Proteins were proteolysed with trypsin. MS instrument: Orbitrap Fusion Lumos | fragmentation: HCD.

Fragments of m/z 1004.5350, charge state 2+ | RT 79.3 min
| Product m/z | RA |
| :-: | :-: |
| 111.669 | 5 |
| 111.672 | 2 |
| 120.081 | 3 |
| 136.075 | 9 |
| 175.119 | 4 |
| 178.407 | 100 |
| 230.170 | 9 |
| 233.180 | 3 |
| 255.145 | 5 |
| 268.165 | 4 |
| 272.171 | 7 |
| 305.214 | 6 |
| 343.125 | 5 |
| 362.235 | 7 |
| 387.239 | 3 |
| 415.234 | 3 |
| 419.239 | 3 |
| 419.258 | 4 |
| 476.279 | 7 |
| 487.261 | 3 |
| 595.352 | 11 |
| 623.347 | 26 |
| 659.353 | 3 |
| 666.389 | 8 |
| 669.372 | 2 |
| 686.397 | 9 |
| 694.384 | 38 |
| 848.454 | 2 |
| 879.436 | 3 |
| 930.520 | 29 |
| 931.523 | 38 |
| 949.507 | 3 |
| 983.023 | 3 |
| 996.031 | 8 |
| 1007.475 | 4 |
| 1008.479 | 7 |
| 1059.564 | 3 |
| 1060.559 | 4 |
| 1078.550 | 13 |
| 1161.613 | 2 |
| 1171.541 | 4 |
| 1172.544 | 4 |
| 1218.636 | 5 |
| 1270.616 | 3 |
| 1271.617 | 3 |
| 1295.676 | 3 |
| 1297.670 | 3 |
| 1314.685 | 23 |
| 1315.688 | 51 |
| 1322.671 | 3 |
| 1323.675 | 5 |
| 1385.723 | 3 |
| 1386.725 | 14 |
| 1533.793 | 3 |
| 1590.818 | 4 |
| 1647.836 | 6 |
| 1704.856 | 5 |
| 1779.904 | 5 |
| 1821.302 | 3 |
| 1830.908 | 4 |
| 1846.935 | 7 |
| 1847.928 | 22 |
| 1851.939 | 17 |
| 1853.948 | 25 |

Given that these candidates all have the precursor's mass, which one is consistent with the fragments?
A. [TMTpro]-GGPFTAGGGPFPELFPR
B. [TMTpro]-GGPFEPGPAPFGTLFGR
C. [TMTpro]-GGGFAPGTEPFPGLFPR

C ([TMTpro]-GGGFAPGTEPFPGLFPR). Number of matched b and y ions: 7 for A, 3 for B and 17 for C.

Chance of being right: 99%
Assignments:
175.119 → y1
272.171 → y2
419.239 → y3
686.397 → y6
930.520 → y8
1059.564 → y9
1314.685 → y12
1385.723 → y13
362.235 → b1
419.258 → b2
476.279 → b3
623.347 → b4
694.384 → b5
848.454 → b7
949.507 → b8
1078.550 → b9
1322.671 → b11
255.145 → y2-NH3
669.372 → y6-NH3
595.352 → a4
666.389 → a5
268.165 → PGL internal
415.234 → FPGL internal
659.353 → PFPGLF internal
120.081 → imm(F)
305.214 → cleaved tag